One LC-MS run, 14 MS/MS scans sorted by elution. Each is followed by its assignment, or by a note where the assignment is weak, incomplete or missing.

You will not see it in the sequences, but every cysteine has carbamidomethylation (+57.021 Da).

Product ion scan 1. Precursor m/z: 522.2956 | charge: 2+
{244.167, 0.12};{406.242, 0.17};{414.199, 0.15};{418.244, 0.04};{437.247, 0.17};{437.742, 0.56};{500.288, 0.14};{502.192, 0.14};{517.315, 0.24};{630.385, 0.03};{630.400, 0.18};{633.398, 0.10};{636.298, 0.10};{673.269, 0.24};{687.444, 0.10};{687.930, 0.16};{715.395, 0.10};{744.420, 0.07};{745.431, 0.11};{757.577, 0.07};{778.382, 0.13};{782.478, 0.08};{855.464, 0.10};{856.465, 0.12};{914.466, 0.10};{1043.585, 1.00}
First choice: GLENIVKDR (99%)
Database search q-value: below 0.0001
Protein match: Hydrogenase (BKM63_22915, A0A1J7CJ95)
Order taken from the database: G1-L2, E3-N4, K7-R9
Ions assigned:
ion	m/z
b(4)	414.199
y(3)	418.244
y(7)++	437.247
y(4)-NH3	500.288
y(4)	517.315
y(5)	630.400
y(7)-NH3	856.465

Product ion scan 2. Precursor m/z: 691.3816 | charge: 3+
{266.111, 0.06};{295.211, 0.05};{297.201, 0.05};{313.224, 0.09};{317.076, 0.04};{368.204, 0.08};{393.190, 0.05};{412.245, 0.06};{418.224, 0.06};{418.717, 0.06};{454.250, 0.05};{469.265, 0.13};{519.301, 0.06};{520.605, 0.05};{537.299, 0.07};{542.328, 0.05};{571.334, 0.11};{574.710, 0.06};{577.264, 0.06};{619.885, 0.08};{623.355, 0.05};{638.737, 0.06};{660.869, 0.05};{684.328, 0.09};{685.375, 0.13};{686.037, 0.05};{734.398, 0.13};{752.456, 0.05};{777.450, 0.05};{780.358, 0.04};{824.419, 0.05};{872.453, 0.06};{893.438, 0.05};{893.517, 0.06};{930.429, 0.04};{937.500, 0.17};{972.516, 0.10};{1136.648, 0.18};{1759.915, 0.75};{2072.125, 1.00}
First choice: KAIPNLNAASGVTTYGRPNK (90%)
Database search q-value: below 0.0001
Protein match: RagB/SusD domain protein (Fjoh_3126, A5FF76)
Order taken from the database: A2-I3, P4-A9, S10-V12, G16-K20
Ions assigned:
ion	m/z
b(3)-H2O	295.211
b(3)	313.224
RPN internal	368.204
y(7)++	418.224
y(5)	571.334
b(14)-H2O++	660.869
parent-H2O+++	685.375
y(6)	734.398
b(9)	893.517
y(19)++	972.516
b(12)	1136.648
y(17)	1759.915
parent	2072.125

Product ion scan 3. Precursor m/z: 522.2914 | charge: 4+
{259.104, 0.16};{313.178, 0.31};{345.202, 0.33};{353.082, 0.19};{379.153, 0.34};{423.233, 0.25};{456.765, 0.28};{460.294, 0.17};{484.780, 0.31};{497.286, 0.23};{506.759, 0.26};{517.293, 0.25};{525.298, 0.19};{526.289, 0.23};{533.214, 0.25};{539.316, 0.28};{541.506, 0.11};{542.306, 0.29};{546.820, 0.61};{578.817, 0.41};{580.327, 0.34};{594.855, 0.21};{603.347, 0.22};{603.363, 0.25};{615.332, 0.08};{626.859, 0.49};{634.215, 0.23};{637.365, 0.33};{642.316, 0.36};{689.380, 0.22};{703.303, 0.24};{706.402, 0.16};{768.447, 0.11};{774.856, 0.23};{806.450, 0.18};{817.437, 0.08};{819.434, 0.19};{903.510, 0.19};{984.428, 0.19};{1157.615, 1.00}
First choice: RVGGATFQIPM[+15.9949]QIRPDRK (90%)
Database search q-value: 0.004
Protein match: Small ribosomal subunit protein uS7 (rpsG, A5FMY4)
Order taken from the database: R1-T6, P10-M11, Q12-K18
Ions assigned:
ion	m/z
y(7)++	456.765
y(4)-H2O	497.286
b(6)	542.306
y(9)-CH4SO++	546.820
y(9)++	578.817
b(7)	689.380
b(8)	817.437

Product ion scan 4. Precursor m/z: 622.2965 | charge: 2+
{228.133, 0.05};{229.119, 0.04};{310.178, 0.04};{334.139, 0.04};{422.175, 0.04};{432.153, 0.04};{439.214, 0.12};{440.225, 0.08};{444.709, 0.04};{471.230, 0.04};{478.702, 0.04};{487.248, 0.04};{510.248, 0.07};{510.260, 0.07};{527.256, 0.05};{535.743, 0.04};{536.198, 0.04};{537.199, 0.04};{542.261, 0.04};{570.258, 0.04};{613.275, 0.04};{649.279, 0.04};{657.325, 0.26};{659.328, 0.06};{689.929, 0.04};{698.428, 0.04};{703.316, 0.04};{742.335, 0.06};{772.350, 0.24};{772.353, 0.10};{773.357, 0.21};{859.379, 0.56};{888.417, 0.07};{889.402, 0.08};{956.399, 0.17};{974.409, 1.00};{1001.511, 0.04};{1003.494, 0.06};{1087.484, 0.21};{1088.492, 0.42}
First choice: GVLDSDFAYEK (99%)
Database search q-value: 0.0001
Order taken from the database: G1-V2, Y9-K11
Ions assigned:
ion	m/z
LD internal	229.119
DFA internal	334.139
y(3)	439.214
y(8)-H2O++	478.702
y(4)	510.260
y(9)-NH3++	535.743
y(5)	657.325
y(6)	772.350
y(6) iso1	773.357
y(7)	859.379
y(8)-H2O	956.399
y(8)	974.409
y(9)	1087.484

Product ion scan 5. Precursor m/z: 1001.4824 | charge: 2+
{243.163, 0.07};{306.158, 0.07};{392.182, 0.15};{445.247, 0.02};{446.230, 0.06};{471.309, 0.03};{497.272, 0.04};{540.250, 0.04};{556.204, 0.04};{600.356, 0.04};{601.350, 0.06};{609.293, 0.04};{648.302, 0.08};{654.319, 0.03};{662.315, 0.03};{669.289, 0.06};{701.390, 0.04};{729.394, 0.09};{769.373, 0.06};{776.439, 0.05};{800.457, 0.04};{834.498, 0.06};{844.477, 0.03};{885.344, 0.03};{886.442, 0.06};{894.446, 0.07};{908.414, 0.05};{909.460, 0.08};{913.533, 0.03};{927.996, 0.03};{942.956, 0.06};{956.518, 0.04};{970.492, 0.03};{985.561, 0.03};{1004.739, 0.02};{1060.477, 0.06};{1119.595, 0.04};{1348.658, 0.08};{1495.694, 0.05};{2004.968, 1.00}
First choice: VDLYYNDYNIEEPAKR (90%)
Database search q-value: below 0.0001
Protein match: Beta-xylanase (SAMN05444388_12214, A0A1M5W1K5)
Order taken from the database: V1-D2, L3-Y5, N6-D7, N9-I10, P13-R16
Ions assigned:
ion	m/z
y(4)	471.309
y(5)	600.356
y(10)-NH3++	609.293
b(5)	654.319
y(6)	729.394
y(14)++	894.446
y(15)-H2O++	942.956
y(8)	956.518
y(9)	1119.595
y(11)	1348.658

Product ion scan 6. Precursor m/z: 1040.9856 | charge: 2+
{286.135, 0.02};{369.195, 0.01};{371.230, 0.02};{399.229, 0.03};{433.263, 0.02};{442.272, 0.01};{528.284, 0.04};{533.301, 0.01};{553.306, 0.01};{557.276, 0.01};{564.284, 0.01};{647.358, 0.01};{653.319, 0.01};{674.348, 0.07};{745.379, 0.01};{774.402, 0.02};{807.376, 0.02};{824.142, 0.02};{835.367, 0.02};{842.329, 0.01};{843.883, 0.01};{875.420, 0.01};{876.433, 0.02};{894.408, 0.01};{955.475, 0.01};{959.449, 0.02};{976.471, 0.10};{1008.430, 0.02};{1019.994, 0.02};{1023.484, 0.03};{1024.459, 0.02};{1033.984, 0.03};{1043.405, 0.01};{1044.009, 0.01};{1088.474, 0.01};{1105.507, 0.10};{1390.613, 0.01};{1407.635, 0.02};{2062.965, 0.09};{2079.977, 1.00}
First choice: GDILQFSNTPNSNCTSLGR (90%)
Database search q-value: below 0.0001
Protein match: L,D-transpeptidase catalytic domain (SAMN05444388_104386, A0A1M5N2Y1)
Order taken from the database: G1-I3, Q5-F6, S7-N8, P10-N11, N13-C14, T15-R19
Ions assigned:
ion	m/z
b(3)	286.135
a(4)	371.230
b(4)	399.229
y(5)	533.301
b(6)	674.348
y(7)	807.376
b(8)	875.420
y(8)	894.408
b(9)-NH3	959.449
b(9)	976.471
y(10)-NH3	1088.474
y(10)	1105.507
y(13)-NH3	1390.613
y(13)	1407.635

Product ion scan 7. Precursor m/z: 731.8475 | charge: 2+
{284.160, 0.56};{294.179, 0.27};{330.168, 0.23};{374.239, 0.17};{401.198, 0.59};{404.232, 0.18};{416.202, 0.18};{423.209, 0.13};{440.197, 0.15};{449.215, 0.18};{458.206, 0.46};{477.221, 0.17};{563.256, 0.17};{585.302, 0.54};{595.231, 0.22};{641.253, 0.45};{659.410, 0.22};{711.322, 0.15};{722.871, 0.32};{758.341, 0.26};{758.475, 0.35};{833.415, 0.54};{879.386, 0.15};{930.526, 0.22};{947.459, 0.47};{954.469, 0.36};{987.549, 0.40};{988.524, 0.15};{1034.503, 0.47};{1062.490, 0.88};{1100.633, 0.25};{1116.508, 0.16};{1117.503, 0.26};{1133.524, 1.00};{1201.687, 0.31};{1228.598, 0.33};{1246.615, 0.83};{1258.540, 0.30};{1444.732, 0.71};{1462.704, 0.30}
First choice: TDLADNTFYQFK (99%)
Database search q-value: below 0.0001
Protein match: Surface antigen (SAMN05444388_101477, A0A1M5GMC7)
Order taken from the database: T1-D2, T7-F8, Y9-Q10, F11-K12
Ions assigned:
ion	m/z
y(2)	294.179
b(3)	330.168
b(4)	401.198
y(3)-H2O	404.232
y(4)	585.302
y(6)	833.415
y(7)	947.459
y(8)	1062.490
y(9)-NH3	1116.508
y(9)	1133.524
y(10)-H2O	1228.598
y(10)	1246.615

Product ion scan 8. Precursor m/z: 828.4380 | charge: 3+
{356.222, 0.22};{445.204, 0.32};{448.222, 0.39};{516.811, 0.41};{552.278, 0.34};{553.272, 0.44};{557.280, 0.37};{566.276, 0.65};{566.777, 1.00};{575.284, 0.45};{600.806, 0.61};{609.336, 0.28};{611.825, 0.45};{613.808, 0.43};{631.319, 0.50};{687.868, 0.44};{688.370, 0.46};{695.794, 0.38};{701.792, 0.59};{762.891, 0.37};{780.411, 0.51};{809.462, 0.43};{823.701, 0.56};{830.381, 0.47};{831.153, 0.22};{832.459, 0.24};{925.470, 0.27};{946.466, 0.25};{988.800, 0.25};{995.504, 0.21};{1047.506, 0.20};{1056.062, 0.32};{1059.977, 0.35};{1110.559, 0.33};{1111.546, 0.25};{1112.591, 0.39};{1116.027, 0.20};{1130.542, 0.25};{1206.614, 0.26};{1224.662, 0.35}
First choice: YSNIKDPQTTILNADSLVTYAR (90%)
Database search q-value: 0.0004
Protein match: Arginase/agmatinase/formiminoglutamase (Fjoh_4687, A5FAT5)
Order taken from the database: Y1-Q8, T10-I11, S16-L17, V18-R22
Ions assigned:
ion	m/z
b(10)-NH3++	566.276
y(5)	609.336
y(11)++	611.825
b(11)++	631.319
b(12)++	687.868
b(12)++ iso1	688.370
b(14)++	780.411
y(7)	809.462
b(8)	946.466
y(9)	995.504
b(9)	1047.506
b(20)-H2O++	1110.559
b(10)-H2O	1130.542

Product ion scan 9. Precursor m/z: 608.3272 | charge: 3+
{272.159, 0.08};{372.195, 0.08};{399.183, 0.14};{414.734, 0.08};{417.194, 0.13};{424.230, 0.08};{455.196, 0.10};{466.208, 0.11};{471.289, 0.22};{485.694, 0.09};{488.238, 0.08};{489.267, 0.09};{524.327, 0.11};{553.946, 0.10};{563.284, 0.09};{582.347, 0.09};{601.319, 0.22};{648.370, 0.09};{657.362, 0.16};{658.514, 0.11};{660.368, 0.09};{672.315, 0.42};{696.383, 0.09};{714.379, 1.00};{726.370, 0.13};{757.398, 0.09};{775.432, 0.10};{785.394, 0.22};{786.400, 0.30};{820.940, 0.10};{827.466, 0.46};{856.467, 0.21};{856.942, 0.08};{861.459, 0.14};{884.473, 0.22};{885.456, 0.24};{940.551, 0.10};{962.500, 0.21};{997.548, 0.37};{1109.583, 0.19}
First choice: LASTDLIFTSYSIVHR (90%)
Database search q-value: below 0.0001
Protein match: Non-specific serine/threonine protein kinase (Fjoh_1760, A5FJ22)
Order taken from the database: L1-S3, T4-D5, S10-S12, I13-R16
Ions assigned:
ion	m/z
b(3)	272.159
b(5)	488.238
y(4)	524.327
b(6)	601.319
b(7)-H2O	696.383
y(6)-NH3	757.398
b(8)	861.459
b(9)	962.500
y(9)	1109.583

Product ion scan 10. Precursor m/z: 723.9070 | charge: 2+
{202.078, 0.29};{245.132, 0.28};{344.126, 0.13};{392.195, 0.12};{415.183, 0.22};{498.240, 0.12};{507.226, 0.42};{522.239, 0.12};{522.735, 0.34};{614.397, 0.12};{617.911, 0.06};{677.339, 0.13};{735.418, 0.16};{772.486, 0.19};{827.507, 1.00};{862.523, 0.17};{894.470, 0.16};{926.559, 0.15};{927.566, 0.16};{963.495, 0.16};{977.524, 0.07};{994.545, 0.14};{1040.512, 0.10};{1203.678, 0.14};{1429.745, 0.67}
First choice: IMFEVGGVPLSVAK (90%)
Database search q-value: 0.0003
Protein match: Large ribosomal subunit protein uL16 (rplP, A5FMZ3)
Order taken from the database: I1-M2, G7-V8, P9-K14
Ions assigned:
ion	m/z
b(2)	245.132
b(3)	392.195
MFEV internal	507.226
y(6)	614.397
b(6)	677.339
y(9)	827.507
y(10)	926.559
y(10) iso1	927.566

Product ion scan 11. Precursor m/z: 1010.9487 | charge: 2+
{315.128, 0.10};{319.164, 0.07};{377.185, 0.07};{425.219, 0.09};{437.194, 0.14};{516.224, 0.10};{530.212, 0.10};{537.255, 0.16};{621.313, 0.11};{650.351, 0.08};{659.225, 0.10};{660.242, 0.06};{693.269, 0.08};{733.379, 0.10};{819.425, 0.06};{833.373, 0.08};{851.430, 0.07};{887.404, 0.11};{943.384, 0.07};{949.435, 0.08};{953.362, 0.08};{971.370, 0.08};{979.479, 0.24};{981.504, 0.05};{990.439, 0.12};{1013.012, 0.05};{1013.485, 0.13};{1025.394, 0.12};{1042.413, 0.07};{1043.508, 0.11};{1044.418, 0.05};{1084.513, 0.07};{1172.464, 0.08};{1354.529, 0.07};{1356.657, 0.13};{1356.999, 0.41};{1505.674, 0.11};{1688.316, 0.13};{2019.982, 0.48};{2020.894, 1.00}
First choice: EGQAMCFFAGANSIFAGDK (90%)
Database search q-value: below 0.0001
Protein match: Biotin synthase (bioB, A5FLT1)
Order taken from the database: E1-Q3, A4-F8, G10-A11, N12-S13, I14-A16, G17-K19
Ions assigned:
ion	m/z
b(3)	315.128
y(3)	319.164
y(6)	650.351
b(6)-H2O	659.225
y(8)	851.430
a(8)	943.384
b(8)-H2O	953.362
b(8)	971.370
y(10)	979.479
b(9)-NH3	1025.394
b(9)	1042.413
b(13)-NH3	1354.529
parent	2020.894

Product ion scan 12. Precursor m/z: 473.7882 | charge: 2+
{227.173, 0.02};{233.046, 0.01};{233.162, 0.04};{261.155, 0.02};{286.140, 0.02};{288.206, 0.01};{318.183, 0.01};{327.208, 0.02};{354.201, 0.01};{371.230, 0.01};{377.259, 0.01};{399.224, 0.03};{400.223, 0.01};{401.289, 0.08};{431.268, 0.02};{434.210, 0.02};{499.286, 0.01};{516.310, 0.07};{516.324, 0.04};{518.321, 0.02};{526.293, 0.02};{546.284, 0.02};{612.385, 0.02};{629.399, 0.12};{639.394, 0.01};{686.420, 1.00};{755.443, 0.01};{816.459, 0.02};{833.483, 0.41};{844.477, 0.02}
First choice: LFGLDLLR (70%); alternatively LFGIDLLR (25%)
Ions assigned for the first candidate:
ion	m/z
a(2)	233.162
b(2)	261.155
GLD internal	286.140
y(2)	288.206
b(3)	318.183
GLDL internal	399.224
y(3)	401.289
b(4)	431.268
y(4)-NH3	499.286
y(4)	516.310
b(5)	546.284
y(5)	629.399
y(6)	686.420
y(7)-NH3	816.459
y(7)	833.483

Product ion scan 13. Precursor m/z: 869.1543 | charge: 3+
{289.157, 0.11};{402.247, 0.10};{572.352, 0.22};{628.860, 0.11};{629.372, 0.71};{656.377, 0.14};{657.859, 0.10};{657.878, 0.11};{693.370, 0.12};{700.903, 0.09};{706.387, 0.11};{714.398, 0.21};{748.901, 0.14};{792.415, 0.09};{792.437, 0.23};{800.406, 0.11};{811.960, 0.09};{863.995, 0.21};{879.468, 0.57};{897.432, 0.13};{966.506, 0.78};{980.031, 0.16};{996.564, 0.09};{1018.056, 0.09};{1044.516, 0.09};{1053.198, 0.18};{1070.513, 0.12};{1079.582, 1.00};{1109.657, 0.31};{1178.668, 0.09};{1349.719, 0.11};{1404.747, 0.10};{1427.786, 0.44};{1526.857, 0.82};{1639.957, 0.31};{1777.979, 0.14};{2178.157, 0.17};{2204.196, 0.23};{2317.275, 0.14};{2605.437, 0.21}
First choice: IEVIKGPSATLFGNVLSSYGGLINR (99%)
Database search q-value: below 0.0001
Protein match: Iron complex outermembrane recepter protein (SAMN05444388_11291, A0A1M5TY00)
Order taken from the database: I1-T10, G13-N14, G21-L22, N24-R25
Ions assigned:
ion	m/z
y(2)	289.157
y(3)	402.247
y(5)	572.352
b(12)++	628.860
y(6)	629.372
b(14)++	714.398
y(14)++	748.901
y(7)	792.437
b(16)-NH3++	811.960
b(17)++	863.995
y(8)	879.468
y(9)	966.506
b(19)-H2O++	980.031
b(10)	996.564
y(10)	1079.582
b(11)	1109.657
y(11)	1178.668
y(13)	1349.719
b(14)	1427.786
b(15)	1526.857
b(16)	1639.957
b(22)	2204.196
b(23)	2317.275
parent	2605.437

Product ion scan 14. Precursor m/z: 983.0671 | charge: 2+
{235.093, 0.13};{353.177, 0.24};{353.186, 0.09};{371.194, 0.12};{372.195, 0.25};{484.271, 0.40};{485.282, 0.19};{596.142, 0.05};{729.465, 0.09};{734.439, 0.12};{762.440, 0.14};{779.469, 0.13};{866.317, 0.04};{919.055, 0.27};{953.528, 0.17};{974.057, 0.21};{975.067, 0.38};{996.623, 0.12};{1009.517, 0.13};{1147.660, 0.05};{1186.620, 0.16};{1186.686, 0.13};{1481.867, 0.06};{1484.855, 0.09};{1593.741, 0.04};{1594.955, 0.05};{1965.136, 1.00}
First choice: QLEIPVVTLNELLLENK (90%)
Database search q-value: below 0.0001
Protein match: Methyltransferase FkbM family (Fjoh_0324, A5FN58)
Order taken from the database: L2-E3, P5-V7, T8-E11, L12-K17
Ions assigned:
ion	m/z
b(3)-H2O	353.186
b(3)	371.194
y(3)-H2O	372.195
b(4)	484.271
y(4)-H2O	485.282
y(6)	729.465
b(7)-NH3	762.440
b(7)	779.469
y(16)++	919.055
parent-H2O++	974.057
y(10)	1186.686
y(13)	1481.867
y(14)	1594.955
parent	1965.136

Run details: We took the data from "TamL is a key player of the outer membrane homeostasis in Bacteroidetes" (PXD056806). The sample was prepared from Flavobacterium johnsoniae. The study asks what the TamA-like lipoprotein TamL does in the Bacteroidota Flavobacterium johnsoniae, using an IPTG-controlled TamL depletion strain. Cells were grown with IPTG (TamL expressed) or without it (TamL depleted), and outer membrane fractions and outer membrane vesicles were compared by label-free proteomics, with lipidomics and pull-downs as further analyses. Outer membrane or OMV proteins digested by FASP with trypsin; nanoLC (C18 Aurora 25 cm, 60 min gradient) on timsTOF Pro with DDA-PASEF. Recorded for this sample: medium: CYE medium. Enzymatic digestion was performed using trypsin. The mass spectrometer was timsTOF Pro.